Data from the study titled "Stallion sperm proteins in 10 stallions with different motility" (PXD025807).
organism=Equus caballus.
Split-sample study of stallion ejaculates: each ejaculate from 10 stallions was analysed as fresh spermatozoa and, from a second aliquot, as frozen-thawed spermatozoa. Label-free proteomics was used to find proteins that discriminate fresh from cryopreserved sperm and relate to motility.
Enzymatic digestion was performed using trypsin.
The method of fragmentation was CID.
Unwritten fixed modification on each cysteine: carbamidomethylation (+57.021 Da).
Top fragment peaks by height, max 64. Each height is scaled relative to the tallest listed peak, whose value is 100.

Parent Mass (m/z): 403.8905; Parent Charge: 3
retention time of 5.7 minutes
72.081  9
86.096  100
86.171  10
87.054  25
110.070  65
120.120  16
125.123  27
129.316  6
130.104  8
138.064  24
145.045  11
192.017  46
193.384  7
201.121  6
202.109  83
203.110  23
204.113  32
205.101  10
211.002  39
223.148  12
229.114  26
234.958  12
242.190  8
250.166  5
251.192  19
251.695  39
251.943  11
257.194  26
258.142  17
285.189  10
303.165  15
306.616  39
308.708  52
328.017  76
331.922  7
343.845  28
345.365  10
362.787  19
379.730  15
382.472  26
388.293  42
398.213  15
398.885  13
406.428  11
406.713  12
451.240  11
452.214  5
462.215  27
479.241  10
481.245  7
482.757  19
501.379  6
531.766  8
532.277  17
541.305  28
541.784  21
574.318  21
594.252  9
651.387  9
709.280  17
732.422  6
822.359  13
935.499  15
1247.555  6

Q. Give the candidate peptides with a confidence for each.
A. HLNNDDILKK, 0.85 or another sequence or form, 0.15

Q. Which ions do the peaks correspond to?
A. 86.096 is imm L/I, 87.054 is imm N, 110.070 is imm H, 251.192 is y4 2+, 308.708 is y5 2+, 388.293 is y3, 398.213 is precursor-NH3 3+, 451.240 is a4, 462.215 is b4-NH3, 479.241 is b4, 501.379 is y4, 532.277 is b9 2+, 594.252 is b5, 709.280 is b6, 822.359 is b7

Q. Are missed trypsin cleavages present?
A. 1 skipped, after K9.